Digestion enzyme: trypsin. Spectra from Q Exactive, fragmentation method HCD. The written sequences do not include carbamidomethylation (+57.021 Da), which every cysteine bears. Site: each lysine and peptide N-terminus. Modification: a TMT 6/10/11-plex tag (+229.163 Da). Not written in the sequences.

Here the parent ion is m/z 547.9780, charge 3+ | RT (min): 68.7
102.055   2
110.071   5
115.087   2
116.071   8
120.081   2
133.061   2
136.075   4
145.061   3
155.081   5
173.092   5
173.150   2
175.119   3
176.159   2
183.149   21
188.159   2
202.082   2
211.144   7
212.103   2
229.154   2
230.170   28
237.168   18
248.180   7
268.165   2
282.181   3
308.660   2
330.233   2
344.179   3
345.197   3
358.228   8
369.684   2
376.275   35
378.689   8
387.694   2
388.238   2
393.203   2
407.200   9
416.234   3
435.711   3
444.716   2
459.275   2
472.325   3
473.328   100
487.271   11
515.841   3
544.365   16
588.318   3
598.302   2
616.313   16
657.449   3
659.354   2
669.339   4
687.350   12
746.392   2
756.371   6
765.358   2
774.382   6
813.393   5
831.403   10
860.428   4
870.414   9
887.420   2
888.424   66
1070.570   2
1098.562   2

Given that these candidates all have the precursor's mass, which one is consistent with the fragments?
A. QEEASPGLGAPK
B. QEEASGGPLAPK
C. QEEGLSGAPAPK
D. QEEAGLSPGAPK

Choose B, QEEASGGPLAPK. Matched b and y ions stand at 10 for A, 13 for B, 8 for C and 9 for D.

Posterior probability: 99%
Matched peaks:
473.328,y2
888.424,b7
376.275,y1
230.170,tag ion
183.149,int(PL-CO)
237.168,y2²⁺
544.365,y3
616.313,b3
687.350,b4
487.271,b2
831.403,b6
870.414,b7-H2O
358.228,b1
211.144,int(PL)
774.382,b5
756.371,b5-H2O
813.393,b6-H2O
155.081,int(GP)
860.428,a7
669.339,b4-H2O
145.061,int(SG)
588.318,a3
657.449,y4
282.181,int(PLA)
330.233,a1
102.055,imm(E)
212.103,int(GGP)
598.302,b3-H2O
202.082,int(SGG)
1098.562,b9
459.275,a2
659.354,a4
1070.570,a9
268.165,int(GPL)
746.392,a5